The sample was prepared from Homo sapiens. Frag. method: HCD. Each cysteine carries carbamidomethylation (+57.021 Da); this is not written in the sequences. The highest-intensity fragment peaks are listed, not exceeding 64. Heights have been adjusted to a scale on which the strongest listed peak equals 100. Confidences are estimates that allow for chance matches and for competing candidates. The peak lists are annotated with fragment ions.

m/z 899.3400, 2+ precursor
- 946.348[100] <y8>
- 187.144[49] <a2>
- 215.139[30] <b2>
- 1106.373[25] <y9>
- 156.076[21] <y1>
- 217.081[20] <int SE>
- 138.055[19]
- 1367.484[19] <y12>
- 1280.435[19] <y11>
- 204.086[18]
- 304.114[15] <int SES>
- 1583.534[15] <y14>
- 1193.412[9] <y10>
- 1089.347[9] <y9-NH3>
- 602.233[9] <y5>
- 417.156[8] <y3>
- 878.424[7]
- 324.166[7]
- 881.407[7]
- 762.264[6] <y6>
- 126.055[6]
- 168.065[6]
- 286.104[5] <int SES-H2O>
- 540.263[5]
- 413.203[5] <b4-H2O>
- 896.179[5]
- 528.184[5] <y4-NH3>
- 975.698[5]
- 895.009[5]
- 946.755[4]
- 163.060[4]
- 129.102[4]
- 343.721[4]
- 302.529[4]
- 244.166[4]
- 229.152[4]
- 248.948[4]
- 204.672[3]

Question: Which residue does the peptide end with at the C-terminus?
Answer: Histidine (H).

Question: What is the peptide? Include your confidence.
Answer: TISESSSCPSCGQTCH
How sure: 0.90

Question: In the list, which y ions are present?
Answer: y1, y3, y5, y6, y8, y9, y10, y11, y12 and y14.

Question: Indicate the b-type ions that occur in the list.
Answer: b2.

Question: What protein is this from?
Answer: Proline-rich protein 11 (PRR11, Q96HE9), residues 135 to 150.